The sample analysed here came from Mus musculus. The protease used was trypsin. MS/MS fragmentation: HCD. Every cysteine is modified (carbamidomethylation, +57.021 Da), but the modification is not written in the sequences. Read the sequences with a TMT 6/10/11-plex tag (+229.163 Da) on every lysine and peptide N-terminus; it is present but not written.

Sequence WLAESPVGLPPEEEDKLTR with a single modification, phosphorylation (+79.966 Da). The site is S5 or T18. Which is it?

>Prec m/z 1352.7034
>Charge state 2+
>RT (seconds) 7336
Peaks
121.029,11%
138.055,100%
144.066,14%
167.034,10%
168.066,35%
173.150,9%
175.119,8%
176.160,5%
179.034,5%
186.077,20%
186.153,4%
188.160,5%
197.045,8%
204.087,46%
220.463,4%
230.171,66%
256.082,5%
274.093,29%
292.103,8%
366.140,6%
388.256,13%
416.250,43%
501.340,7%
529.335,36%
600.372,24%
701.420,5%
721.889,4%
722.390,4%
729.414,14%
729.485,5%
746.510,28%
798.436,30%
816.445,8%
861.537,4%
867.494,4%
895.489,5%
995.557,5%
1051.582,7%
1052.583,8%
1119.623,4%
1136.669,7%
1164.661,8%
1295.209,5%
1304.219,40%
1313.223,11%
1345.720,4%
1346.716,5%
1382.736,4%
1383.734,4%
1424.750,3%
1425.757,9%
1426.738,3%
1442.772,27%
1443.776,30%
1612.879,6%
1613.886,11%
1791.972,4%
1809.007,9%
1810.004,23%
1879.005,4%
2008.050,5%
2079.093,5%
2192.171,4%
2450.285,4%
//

Checked against y4 at 746.510, y10 at 1442.772 and y14 at 1809.007: S5 fits, no fit for T18. WLAES(+79.97)PVGLPPEEEDKLTR, with S5 as the site.

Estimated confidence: 99%
Assignments: y1 at 175.12 | intact tag at 230.17 | a1 at 388.26 | b1 at 416.25 | a2 at 501.34 | b2 at 529.34 | b3 at 600.37 | a4 at 701.42 | y10(2+) at 721.89 | y10(2+) M+1 at 722.39 | b4 at 729.41 | y4-NH3 at 729.49 | y4 at 746.51 | b5-H3PO4 at 798.44 | y5 at 861.54 | b6-H3PO4 at 895.49 | b8-H3PO4 at 1051.58 | b8-H3PO4 M+1 at 1052.58 | y7 at 1119.62 | b9-H3PO4 at 1164.66 | y9 at 1345.72 | y9 M+1 at 1346.72 | y10-H2O at 1424.75 | y10-NH3 at 1425.76 | y10 at 1442.77 | y10 M+1 at 1443.78 | y12 at 1612.88 | y12 M+1 at 1613.89 | y14-NH3 at 1791.97 | y14 at 1809.01